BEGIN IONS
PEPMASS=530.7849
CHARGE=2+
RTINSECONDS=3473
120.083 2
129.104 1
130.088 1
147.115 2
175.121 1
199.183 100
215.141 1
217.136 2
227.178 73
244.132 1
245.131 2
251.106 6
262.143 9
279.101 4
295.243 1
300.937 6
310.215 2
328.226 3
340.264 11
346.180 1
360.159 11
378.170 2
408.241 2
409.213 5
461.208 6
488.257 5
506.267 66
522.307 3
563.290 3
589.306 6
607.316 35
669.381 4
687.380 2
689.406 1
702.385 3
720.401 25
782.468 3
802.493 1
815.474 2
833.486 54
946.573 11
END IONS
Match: DYLFFVTR
How sure: 90%
Elemental formula: C52H73N11O13
Precursor error: +15.4 ppm
Explained intensity: 5%
Bond coverage: 4 of 7
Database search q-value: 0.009
Ion assignments: 175.12 y1, 522.31 y4, 669.38 y5, 782.47 y6, 279.10 b2, 251.11 a2, 120.08 immonium F
Further peaks fit a co-eluting peptide: ILLITPFDK, 2+, precursor 530.33. Ions: 147.12 y1, 227.18 b2, 262.14 y2, 340.26 b3, 409.21 y3, 506.27 y4, 607.32 y5, 720.40 y6, 833.49 y7, 946.57 y8

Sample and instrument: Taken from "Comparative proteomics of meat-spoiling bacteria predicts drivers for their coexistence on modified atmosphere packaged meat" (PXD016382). Experimental condition: material: bacterial cells; medium: meat simulation medium; time: exponential growth phase. Proteins were proteolysed with trypsin. The fragmentation method was HCD, and the measurements were made on Q Exactive HF-X.